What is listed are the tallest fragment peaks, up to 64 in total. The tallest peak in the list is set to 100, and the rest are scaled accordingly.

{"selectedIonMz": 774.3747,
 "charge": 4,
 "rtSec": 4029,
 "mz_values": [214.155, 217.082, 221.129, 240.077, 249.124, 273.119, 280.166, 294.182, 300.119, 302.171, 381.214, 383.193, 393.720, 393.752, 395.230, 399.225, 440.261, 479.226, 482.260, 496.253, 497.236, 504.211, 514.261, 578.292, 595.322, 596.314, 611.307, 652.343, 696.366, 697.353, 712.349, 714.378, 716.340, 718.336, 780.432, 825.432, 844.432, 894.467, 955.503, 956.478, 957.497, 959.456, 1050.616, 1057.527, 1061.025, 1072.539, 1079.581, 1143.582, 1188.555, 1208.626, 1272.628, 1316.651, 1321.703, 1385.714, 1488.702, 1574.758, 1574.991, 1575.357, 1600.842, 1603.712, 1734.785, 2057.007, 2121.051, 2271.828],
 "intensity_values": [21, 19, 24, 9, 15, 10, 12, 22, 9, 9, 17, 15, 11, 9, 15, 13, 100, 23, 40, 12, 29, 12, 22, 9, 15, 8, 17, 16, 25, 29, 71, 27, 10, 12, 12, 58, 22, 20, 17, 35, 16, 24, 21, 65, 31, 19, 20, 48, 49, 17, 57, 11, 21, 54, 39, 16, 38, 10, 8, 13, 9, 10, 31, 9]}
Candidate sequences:
1. QIGNTVTPTVTFTMDGDKMTMLTESTFK (99%)
PTMs: none; Formula: C133H216N32O46S3; Explained intensity: 49%; Bond coverage: 16 of 27; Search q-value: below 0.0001; Order not fixed by the main ion series: Q1-T5, V6-T7, P8-T13, F27-K28
Fragment assignments: y6 (712.349), y9 (1057.527), y7 (825.432), y10 (1188.555), y4 (482.260), y13 (1488.702), y8 (956.478), b7-NH3 (697.353), b5-NH3 (497.236), b7 (714.378), b7-H2O (696.366), internal TF-CO (221.129), y2 (294.182), b5 (514.261), a2 (214.155), b9-H2O (894.467), internal ES (217.082), y5 (611.307), b6-H2O (595.322), y3 (395.230), internal TF (249.124), y14 (1603.712), internal TVTP (399.225), b5-H2O (496.253), y11 (1316.651), y12²⁺ (716.340), internal GNT (273.119), y15 (1734.785), b6-NH3 (596.314)
Probably co-isolated: TVTDTGFTLLEALDKM[Oxidation]EPPAR (3+, m/z 774.40): b3 (302.171), y4 (440.261), y7 (844.432), y8 (959.456), y9 (1072.539), y10 (1143.582), y11 (1272.628), y12 (1385.714), y19 (2121.051)

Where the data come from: Derived from Schistosoma mansoni. The sample: material: esophageal fragment; time: adult, 45 days after mouse infection. The proteins underwent trypsin digestion.